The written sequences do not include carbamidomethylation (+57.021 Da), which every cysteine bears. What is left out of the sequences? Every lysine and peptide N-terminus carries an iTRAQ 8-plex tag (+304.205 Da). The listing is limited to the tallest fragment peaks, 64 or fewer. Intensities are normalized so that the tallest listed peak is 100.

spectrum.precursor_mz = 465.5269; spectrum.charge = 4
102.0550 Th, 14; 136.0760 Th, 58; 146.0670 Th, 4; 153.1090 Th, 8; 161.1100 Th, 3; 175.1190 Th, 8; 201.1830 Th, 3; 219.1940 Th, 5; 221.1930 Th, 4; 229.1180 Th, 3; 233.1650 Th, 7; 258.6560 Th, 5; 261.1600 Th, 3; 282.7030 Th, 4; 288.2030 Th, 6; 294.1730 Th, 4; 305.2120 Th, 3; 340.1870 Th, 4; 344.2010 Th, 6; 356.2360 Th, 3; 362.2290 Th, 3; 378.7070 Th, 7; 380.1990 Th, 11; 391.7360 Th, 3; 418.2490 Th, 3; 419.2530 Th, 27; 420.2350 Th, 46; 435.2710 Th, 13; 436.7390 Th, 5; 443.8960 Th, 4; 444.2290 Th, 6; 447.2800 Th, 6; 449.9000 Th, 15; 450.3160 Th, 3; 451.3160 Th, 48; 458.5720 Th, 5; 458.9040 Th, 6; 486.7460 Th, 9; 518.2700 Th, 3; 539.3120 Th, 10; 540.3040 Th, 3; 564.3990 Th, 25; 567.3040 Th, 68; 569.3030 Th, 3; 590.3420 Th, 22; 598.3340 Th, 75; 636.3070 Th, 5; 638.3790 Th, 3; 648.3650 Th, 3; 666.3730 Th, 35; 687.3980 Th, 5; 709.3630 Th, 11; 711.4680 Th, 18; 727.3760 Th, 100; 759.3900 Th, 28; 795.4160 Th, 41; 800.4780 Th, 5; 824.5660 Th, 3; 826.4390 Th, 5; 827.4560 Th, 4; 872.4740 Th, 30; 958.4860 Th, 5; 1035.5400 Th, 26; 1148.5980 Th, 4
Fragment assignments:
451.3160	y1 +K
564.3990	y2 +L
282.7030	y2²⁺
711.4680	y3 +F
356.2360	y3²⁺
362.2290	b1 +G
419.2530	b2 +G
759.3900	b6
872.4740	b7 +L
1035.5400	b8 +Y
136.0760	imm(Y)
305.2120	cleaved tag
Plausible peptides:
1. GGPAGDLYIFLK | 99%
PTMs: only the fixed ones | Share of listed intensity explained: 30% | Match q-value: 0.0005 | From protein: Molecular chaperone DnaJ (PTTT1_LOCUS7424, A0A8J9S3G5) | Protein's organism: Phaeodactylum tricornutum | Precursor neutral mass: 1858.078 Da

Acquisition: Organism(s): Phaeodactylum tricornutum. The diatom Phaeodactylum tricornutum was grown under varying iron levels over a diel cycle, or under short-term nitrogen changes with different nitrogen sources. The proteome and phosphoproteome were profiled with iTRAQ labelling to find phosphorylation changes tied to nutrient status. Digest: trypsin. Instrument for these spectra: LTQ Orbitrap Velos.